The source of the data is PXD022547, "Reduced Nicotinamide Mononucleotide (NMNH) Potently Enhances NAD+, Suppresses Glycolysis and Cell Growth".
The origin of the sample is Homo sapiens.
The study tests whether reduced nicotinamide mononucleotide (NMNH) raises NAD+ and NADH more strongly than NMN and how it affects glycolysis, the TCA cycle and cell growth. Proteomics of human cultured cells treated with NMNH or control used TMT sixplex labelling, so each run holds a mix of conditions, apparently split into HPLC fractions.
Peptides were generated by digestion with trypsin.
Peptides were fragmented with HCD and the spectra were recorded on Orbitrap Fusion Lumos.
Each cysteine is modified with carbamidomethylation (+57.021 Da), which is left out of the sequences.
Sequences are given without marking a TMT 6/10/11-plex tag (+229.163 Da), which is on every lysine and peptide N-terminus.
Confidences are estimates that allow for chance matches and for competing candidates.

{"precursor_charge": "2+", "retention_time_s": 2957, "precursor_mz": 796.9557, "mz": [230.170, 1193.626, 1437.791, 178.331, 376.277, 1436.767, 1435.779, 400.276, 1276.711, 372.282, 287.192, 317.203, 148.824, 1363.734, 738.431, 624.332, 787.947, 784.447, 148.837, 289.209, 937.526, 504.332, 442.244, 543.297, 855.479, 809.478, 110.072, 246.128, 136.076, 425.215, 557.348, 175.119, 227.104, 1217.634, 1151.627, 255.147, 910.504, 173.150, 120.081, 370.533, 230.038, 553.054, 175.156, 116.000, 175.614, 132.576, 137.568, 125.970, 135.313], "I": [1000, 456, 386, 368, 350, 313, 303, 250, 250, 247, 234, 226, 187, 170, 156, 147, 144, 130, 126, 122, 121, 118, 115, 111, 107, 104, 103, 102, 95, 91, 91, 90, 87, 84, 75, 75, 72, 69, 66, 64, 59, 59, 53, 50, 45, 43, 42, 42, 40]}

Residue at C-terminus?
Lysine, written K.

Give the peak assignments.
120.081 imm(F), 230.170 cleaved tag, 289.209 a(1), 317.203 b(1), 376.277 y(1), 504.332 y(2), 543.297 b(3), 738.431 y(4), 784.447 b(5), 787.947 precursor-H2O 2+, 809.478 y(5), 855.479 b(6), 937.526 y(6), 1217.634 b(9), 1276.711 y(9)

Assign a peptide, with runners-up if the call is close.
SPELQASFQK
Probability: 0.99

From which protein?
Hemoglobin fetal subunit beta (P02081, Bos taurus), residues 122 to 131.